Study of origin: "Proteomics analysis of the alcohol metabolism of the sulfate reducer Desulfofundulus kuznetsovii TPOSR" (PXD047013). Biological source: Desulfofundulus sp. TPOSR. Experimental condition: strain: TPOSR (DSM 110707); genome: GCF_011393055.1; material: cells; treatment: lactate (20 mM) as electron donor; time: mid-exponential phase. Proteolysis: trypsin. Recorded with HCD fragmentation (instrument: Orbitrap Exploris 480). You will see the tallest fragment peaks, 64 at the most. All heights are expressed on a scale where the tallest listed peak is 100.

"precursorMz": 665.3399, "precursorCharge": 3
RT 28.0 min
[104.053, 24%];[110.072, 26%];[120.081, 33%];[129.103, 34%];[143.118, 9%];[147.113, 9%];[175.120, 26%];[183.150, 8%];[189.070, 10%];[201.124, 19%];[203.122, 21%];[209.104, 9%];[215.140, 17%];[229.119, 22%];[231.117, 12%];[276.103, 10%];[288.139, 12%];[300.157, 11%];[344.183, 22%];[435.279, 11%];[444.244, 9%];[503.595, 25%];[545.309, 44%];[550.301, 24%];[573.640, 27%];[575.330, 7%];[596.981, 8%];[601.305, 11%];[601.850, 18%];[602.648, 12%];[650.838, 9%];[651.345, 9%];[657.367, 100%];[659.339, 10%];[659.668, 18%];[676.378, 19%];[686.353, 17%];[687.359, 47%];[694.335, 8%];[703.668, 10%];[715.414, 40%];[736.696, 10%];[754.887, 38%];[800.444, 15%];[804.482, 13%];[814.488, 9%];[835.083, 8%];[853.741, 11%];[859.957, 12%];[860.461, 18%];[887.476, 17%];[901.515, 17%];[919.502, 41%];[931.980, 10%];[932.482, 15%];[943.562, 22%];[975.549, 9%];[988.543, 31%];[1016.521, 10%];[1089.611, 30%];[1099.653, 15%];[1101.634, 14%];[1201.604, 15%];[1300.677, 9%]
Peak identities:
175.120: y1 +R
550.301: y4 +DFI
687.359: y5 +H
344.183: y5^2+
800.444: y6 +L
887.476: y7 +S
444.244: y7^2+
1016.521: y8 +E
1201.604: y10 +GQ
601.305: y10^2+
1300.677: y11 +V
650.838: y11^2+
686.353: y12^2+ +A
754.887: y13^2+ +H
859.957: y15^2+ +PI
573.640: y15^3+
602.648: y16^3+ +S
931.980: y17^2+ +G
189.070: b2 +MG
276.103: b3 +S
694.335: b7
659.339: prec-18^3+
659.668: prec-17^3+
575.330: internal PIHAVG
104.053: M immonium
110.072: H immonium
120.081: F immonium
651.345: y11^2+ isotope
860.461: y15^2+ isotope
932.482: y17^2+ isotope
First choice: MGSPIHAVGQESLHDFIR (99%)
PTMs: none
Chemical formula: C87H136N26O26S
Monoisotopic mass: 1992.9840 Da
Error: +7.0 ppm
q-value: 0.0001
Stretches of unproven order: P4-I5, G9-Q10, D15-I17